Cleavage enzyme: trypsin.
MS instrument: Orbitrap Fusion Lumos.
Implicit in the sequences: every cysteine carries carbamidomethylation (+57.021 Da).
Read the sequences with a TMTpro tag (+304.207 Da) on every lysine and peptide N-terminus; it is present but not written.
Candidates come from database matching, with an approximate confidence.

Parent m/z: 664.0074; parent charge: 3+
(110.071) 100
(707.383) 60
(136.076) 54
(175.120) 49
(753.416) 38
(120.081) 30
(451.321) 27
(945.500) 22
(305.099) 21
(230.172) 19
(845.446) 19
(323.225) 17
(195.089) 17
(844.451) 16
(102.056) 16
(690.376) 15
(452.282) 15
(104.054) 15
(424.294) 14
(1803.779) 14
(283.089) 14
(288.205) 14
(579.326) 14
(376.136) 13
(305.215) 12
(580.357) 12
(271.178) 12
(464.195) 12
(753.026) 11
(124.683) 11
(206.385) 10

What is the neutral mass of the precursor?
The m/z less the proton mass (1.00728), all multiplied by 3, is 1989.000 Da.

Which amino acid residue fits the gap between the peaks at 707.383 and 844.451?
Subtraction gives 137.068, which matches the residue mass of histidine (H) (137.059).

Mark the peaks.
y_1 175.12
y_2 288.21
y_5 579.33
y_7 707.38
y_8 844.45
y_9 945.50
b_1 452.28
b_4 753.42
y_2-NH3 271.18
a_1 424.29
HG internal 195.09
imm. E 102.06
imm. H 110.07
imm. F 120.08
imm. Y 136.08
intact tag 305.22

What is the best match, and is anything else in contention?
1. FVSDYETHGAGFSIR (0.99)

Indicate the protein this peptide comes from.
Neuropilin-1 (Nrp1, P97333), residues 123 to 137.